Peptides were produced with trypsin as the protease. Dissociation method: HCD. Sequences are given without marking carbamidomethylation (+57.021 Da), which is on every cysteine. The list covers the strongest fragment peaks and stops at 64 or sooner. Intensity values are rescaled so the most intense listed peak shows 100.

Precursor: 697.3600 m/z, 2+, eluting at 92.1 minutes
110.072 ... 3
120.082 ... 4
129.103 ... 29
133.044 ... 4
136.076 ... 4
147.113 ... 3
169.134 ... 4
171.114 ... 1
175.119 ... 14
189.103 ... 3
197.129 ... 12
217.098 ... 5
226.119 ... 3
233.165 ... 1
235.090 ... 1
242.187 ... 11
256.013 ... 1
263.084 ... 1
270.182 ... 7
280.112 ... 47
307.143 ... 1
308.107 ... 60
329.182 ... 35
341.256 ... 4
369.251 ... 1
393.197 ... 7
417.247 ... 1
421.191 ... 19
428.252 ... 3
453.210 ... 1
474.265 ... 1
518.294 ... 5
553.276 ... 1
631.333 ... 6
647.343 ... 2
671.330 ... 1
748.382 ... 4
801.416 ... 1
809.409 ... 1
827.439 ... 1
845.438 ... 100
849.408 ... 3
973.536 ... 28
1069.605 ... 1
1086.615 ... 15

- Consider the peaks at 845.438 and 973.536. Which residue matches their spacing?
  The two peaks differ by 128.098; this matches lysine (K), residue mass 128.095.

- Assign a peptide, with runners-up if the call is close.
  CFIKPTETLER - 99%

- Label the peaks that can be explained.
  immonium F (120.082) | a1 (133.044) | y1 (175.119) | internal IK (242.187) | a2 (280.112) | b2 (308.107) | a3 (393.197) | y3 (417.247) | b3 (421.191) | y4 (518.294) | y5 (647.343) | internal PTETLE (671.330) | y6 (748.382) | y7 (845.438) | y8 (973.536) | y9 (1086.615)

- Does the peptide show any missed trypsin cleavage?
  There are none.

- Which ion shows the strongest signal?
  The peak at m/z 845.438 is y7: the last 7 residues (PTETLER), charge 1+.

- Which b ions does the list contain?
  b2 and b3.